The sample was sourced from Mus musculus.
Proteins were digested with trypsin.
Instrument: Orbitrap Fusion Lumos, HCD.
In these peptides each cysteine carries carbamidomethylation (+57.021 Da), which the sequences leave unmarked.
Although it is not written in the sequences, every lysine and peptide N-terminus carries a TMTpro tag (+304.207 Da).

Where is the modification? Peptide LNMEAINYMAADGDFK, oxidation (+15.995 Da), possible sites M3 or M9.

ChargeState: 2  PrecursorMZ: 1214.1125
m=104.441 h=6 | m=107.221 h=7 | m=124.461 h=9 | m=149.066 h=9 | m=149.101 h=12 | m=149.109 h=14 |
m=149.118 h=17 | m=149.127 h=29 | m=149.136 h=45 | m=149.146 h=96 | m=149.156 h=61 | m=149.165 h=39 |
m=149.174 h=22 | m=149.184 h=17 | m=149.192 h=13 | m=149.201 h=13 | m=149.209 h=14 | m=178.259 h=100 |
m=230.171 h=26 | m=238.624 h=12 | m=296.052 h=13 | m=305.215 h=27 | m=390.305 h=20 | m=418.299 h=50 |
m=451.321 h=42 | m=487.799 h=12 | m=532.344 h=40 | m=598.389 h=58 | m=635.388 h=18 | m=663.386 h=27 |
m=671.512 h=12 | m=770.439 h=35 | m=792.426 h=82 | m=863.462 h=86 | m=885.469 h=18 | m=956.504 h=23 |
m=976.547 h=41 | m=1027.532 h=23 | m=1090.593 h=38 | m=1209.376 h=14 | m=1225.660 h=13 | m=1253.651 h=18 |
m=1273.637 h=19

So it is M9: LNMEAINYM[Oxidation]AADGDFK. Modification at M9 explains b4 at 792.426, b5 at 863.462 and b6 at 976.547; modification at M3 does not.

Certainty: very strong, 99%
What each peak is: 305.215 is whole tag, 390.305 is a1, 418.299 is b1, 451.321 is y1, 532.344 is b2, 598.389 is y2, 635.388 is a3, 663.386 is b3, 770.439 is y4, 792.426 is b4, 863.462 is b5, 885.469 is y5, 956.504 is y6, 976.547 is b6, 1027.532 is y7, 1090.593 is b7, 1225.660 is a8, 1253.651 is b8, 1273.637 is y9-CH4SO